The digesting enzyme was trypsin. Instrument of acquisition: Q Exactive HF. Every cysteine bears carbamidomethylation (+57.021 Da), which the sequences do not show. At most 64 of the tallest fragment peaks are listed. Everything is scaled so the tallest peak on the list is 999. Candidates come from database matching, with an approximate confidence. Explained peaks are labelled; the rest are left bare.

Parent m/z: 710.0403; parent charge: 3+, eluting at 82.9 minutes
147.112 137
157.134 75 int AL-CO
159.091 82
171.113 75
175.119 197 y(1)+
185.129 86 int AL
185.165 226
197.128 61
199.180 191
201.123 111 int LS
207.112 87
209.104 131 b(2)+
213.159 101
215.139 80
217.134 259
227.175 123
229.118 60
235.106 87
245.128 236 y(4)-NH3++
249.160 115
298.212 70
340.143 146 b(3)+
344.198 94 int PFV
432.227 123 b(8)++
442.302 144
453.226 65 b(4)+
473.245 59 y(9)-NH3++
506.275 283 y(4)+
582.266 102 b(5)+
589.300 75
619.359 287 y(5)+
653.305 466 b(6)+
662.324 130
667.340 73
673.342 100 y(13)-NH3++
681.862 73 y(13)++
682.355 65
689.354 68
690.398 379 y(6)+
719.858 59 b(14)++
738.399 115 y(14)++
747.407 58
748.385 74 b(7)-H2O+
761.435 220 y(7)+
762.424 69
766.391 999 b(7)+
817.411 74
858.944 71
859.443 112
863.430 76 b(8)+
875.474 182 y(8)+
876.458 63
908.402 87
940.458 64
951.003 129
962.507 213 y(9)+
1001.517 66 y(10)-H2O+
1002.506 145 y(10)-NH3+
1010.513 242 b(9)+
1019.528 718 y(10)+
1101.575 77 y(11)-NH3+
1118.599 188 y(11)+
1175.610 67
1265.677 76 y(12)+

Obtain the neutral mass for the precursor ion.
In daltons, 2127.099, from (m/z − 1.00728) × 3.

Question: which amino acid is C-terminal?
Arginine [R].

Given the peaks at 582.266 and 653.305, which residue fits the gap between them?
Difference 71.039, in line with alanine (A) (residue mass 71.037).

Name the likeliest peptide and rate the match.
  AHMLEALPFVGSNAALSLMR	secure, 99%

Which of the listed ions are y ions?
y1, y4, y5, y6, y7, y8, y9, y10, y11, y12, y13 and y14.

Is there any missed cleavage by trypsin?
No site was missed.